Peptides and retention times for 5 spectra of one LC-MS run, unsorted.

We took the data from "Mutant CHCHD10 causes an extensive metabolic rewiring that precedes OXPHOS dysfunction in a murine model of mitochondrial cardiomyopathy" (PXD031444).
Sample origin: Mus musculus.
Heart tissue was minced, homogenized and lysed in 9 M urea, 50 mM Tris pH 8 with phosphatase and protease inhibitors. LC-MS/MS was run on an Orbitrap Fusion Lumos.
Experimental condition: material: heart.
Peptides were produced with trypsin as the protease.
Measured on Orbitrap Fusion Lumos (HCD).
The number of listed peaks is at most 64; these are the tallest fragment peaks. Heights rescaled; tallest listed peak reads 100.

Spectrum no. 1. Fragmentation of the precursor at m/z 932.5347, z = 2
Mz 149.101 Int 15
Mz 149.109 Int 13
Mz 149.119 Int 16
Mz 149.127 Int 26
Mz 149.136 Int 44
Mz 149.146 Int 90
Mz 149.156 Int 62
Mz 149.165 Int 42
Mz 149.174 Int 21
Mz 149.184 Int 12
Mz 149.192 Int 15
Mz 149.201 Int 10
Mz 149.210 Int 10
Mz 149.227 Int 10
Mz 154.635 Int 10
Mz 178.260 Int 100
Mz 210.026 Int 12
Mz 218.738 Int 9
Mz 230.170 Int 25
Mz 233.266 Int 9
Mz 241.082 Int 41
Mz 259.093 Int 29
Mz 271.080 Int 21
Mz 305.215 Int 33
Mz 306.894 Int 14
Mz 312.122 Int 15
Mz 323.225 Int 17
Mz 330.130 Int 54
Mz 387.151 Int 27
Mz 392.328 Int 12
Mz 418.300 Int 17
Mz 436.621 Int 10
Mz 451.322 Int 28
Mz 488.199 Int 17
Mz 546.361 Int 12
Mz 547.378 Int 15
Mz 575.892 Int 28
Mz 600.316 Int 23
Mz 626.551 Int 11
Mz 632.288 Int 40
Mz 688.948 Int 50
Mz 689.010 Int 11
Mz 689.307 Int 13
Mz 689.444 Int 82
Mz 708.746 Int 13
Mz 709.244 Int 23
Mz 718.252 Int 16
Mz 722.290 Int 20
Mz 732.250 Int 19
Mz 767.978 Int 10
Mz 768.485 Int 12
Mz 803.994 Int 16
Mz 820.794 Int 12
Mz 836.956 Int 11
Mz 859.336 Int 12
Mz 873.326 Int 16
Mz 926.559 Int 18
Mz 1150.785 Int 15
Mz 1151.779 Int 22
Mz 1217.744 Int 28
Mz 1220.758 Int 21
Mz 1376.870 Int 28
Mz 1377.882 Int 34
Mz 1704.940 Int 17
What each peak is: 241.082 (b2-H2O), 259.093 (b2), 305.215 (whole tag), 312.122 (b3-H2O), 330.130 (b3), 387.151 (b4), 451.322 (y1), 488.199 (b5), 688.948 (y7++), 689.444 (y7++ isotope), 767.978 (y9++), 768.485 (y9++ isotope), 926.559 (int(PEGPIK(+304.21))), 1150.785 (y5), 1376.870 (y7), 1377.882 (y7 isotope)
Matches:
1. (+42.01)-SEAGTPEGPIK(+304.21)K(+304.21)	99%
RT (min): 37.3

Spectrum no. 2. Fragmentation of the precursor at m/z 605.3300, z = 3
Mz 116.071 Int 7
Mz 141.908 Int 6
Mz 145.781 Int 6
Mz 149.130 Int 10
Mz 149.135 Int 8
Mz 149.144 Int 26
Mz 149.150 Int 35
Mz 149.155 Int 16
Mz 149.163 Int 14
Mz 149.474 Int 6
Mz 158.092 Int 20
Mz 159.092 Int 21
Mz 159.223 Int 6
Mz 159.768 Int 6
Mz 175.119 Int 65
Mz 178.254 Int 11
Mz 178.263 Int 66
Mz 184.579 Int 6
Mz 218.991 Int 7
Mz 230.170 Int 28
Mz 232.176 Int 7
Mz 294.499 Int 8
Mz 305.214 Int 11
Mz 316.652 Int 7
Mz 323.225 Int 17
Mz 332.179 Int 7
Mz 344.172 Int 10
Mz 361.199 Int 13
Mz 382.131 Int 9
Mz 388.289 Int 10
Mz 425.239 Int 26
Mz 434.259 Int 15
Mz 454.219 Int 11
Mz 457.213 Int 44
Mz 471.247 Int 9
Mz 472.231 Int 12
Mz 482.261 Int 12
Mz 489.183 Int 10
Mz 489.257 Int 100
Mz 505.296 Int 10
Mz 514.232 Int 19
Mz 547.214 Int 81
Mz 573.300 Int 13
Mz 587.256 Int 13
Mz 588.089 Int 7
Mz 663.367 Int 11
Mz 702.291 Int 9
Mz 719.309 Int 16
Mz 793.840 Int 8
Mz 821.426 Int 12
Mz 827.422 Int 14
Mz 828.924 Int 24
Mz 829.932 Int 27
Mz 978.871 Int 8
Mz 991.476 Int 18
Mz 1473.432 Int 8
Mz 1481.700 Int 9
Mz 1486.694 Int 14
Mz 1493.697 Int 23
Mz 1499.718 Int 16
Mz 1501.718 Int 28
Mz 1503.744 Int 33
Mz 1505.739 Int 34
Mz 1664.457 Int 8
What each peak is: 158.092 (y1-NH3), 159.092 (immonium W), 175.119 (y1), 305.214 (whole tag), 344.172 (y2-NH3), 361.199 (y2), 434.259 (b1), 471.247 (y3-H2O), 472.231 (y3-NH3), 489.257 (y3), 505.296 (b2), 587.256 (y4-NH3), 663.367 (b4), 702.291 (y5-NH3), 719.309 (y5)
Matches:
1. (+304.21)-EASAK(+304.21)DDQWR	99%
RT (min): 23.0

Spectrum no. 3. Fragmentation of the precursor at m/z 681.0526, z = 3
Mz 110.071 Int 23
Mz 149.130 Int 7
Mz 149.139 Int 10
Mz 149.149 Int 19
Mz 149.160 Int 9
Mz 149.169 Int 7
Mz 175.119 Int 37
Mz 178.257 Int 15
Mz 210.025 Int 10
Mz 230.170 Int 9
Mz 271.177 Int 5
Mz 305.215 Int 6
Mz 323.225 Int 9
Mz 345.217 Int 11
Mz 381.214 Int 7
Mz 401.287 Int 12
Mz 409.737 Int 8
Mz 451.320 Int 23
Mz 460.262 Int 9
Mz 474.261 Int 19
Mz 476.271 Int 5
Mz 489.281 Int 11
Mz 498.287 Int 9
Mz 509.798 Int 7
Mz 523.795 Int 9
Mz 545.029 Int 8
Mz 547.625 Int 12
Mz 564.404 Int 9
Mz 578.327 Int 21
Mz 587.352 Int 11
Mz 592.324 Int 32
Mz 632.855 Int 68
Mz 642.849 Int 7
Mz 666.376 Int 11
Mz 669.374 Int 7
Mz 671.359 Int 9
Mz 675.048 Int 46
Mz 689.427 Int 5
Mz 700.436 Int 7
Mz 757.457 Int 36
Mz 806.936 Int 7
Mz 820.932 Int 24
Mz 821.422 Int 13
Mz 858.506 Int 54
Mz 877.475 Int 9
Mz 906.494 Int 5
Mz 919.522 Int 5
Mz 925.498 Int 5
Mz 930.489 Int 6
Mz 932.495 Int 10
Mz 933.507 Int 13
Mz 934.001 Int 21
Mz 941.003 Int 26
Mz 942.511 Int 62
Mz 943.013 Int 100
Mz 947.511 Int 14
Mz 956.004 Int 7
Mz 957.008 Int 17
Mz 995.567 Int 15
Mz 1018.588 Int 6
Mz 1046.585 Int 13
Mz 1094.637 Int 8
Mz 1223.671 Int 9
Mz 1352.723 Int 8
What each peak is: 110.071 (immonium H), 175.119 (y1), 271.177 (y2-NH3), 305.215 (whole tag), 345.217 (b3++), 401.287 (y3), 409.737 (b4++), 474.261 (b5++), 489.281 (y9-H2O++), 498.287 (y9++), 523.795 (b6++), 587.352 (y5), 592.324 (b7++), 642.849 (b8++), 671.359 (b9++), 675.048 (precursor-H2O+++), 689.427 (b3), 700.436 (y6), 757.457 (y7), 820.932 (b12++), 858.506 (y8), 877.475 (b13++), 919.522 (a5), 925.498 (b14-NH3++), 930.489 (b5-NH3), 947.511 (b5), 995.567 (y9), 1018.588 (a6), 1046.585 (b6), 1094.637 (y10), 1223.671 (y11), 1352.723 (y12)
Matches:
1. (+304.21)-LRDEEVHTGLGELLR	99%
RT (min): 57.2

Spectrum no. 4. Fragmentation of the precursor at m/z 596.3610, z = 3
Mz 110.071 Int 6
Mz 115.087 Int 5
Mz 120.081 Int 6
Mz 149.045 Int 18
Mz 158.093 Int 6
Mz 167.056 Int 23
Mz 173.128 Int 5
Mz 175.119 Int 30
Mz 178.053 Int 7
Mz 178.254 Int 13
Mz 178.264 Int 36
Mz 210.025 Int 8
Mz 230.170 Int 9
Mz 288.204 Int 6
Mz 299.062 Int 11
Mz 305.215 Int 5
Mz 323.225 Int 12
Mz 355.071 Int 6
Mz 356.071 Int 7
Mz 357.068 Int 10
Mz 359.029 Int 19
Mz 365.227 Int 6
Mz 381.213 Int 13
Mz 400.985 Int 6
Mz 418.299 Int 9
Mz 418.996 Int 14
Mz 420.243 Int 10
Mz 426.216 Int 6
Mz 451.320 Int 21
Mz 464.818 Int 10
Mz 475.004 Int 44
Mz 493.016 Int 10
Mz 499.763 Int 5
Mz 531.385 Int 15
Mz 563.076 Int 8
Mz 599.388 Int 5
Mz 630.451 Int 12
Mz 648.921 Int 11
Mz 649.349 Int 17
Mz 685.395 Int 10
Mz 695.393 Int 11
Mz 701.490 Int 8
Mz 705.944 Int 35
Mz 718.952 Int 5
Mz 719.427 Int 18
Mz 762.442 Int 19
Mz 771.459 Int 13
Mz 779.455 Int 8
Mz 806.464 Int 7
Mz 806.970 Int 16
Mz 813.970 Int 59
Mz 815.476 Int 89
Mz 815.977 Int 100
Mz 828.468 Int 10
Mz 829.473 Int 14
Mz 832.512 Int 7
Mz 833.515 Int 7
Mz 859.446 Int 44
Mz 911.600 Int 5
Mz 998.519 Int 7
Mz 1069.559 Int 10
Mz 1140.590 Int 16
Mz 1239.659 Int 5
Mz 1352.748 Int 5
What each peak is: 158.093 (y1-NH3), 175.119 (y1), 305.215 (whole tag), 418.299 (b1), 464.818 (b6++), 499.763 (y9-NH3++), 531.385 (b2), 599.388 (b9++), 630.451 (b3), 648.921 (b10++), 685.395 (y13++), 701.490 (b4), 705.944 (b11++), 771.459 (b12++), 859.446 (y8), 911.600 (b6-NH3), 998.519 (y9-NH3), 1069.559 (y10-NH3), 1140.590 (y11-NH3), 1239.659 (y12-NH3), 1352.748 (y13-NH3)
Matches:
1. (+304.21)-LLVAARPTAVNMAR	99%
RT (min): 53.9

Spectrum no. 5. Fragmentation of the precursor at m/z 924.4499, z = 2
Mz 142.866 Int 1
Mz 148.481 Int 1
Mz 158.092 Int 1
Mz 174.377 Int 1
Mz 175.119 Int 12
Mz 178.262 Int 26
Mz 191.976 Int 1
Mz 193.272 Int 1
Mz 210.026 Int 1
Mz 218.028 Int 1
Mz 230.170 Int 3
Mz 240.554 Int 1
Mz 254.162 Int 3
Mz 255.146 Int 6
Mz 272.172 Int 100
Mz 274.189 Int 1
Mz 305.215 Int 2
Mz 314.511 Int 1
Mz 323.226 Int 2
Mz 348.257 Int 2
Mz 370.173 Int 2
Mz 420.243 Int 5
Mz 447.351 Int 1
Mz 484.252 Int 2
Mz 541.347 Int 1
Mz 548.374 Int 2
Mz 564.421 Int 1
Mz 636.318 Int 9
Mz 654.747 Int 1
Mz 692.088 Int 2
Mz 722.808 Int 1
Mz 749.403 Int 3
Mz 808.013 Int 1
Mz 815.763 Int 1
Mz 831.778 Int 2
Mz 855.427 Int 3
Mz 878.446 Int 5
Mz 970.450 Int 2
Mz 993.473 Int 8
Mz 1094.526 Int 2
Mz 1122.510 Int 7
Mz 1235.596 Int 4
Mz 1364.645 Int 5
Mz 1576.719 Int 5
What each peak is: 158.092 (y1-NH3), 175.119 (y1), 254.162 (y2-H2O), 255.146 (y2-NH3), 272.172 (y2), 305.215 (whole tag), 370.173 (y3-NH3), 420.243 (b1), 484.252 (y4), 636.318 (b3), 749.403 (b4), 855.427 (y7), 878.446 (b5), 970.450 (y8), 993.473 (b6), 1094.526 (a7), 1122.510 (b7), 1235.596 (b8), 1364.645 (b9), 1576.719 (b11)
Matches:
1. (+304.21)-DTDLEDELEPDPR	99%
RT (min): 51.7